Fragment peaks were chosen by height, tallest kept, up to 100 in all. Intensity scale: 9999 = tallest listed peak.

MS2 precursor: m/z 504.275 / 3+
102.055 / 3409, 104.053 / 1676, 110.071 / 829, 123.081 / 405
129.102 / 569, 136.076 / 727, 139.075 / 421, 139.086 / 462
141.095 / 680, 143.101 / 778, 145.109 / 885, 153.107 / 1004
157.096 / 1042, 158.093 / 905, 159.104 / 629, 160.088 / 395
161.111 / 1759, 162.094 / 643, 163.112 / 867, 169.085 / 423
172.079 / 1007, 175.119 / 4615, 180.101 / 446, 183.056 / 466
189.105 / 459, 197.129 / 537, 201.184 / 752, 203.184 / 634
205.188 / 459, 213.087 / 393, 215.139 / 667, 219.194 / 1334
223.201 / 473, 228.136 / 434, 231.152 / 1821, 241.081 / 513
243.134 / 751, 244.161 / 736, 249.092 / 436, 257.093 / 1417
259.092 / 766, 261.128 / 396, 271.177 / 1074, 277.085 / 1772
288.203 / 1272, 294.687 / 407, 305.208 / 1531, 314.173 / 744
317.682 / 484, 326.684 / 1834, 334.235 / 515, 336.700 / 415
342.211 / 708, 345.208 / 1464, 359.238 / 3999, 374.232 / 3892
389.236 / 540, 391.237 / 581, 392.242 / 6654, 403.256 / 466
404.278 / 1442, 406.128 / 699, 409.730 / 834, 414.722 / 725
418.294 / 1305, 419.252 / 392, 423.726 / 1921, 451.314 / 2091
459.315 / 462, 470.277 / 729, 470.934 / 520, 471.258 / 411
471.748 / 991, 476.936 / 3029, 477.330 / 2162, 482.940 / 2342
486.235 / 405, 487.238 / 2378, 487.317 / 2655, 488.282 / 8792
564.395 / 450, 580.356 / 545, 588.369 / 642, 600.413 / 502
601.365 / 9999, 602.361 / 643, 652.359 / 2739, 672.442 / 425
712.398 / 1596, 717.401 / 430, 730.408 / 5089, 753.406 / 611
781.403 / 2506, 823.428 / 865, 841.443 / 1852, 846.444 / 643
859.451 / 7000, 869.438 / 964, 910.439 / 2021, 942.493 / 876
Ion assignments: y5 = 601.365, y4 = 488.282, y7 = 859.451, b1 = 392.242, y6 = 730.408, y1 = 175.119, y3 = 359.238, imm. E = 102.055, b3 = 652.359, b2-H2O = 487.317, b4 = 781.403, precursor-CH4SO(3+) = 482.940, a2 = 477.330, b5 = 910.439, y7-H2O = 841.443, int M(ox)E = 277.085, imm. M = 104.053, y6-H2O = 712.398, y2 = 288.203, y2-NH3 = 271.177, y1-NH3 = 158.093, int EE = 259.092, int EI = 243.134, y4-H2O = 470.277, y3-NH3 = 342.211, int M(ox)EE = 406.128, int EI-CO = 215.139, b5-CH4SO = 846.444, a4 = 753.406, int EE-H2O = 241.081, int M(ox)E-CO = 249.092, b4-CH4SO = 717.401, y4-NH3 = 471.258, int LM(ox) = 261.128
Possible sequences: {"(itraq8)-SLM(ox)EEIEALR": "99%"}
Modifications: an iTRAQ 8-plex tag on the N-terminus and oxidation on M3
Theoretical neutral mass: 1509.8015 Da
Cleavages seen: 8 of 9
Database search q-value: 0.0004
Protein match: CAP-Gly domain-containing protein (PHATR_46726, B5Y3L1)
Taxon: Phaeodactylum tricornutum
Precursor neutral mass: 1509.803 Da
Order taken from the database: L2-M3

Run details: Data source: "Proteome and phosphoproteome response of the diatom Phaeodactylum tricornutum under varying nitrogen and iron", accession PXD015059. organism=Phaeodactylum tricornutum. Recorded for this sample: material: cells. Proteolysis was carried out with trypsin. The measurements were made on LTQ Orbitrap Velos.